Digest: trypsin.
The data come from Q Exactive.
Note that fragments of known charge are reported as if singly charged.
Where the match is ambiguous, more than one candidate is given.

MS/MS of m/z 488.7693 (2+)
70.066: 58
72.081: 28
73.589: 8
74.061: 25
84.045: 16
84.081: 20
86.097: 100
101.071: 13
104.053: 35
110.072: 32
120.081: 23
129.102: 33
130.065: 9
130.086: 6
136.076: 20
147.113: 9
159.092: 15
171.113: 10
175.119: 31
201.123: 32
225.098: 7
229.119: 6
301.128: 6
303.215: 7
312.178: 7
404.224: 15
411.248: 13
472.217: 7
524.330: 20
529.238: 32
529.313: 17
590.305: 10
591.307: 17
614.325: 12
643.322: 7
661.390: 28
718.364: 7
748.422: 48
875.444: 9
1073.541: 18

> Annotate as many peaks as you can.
[(72.08, "imm. V"), (86.10, "imm. L/I"), (110.07, "imm. H"), (175.12, "y1"), (201.12, "a2"), (225.10, "int(SH)"), (229.12, "b2"), (312.18, "y2"), (411.25, "y3"), (524.33, "y4"), (661.39, "y5"), (748.42, "y6")]

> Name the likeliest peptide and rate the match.
DISHLVHR
Estimated probability: 0.99

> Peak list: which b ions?
b2.

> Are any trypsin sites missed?
None present.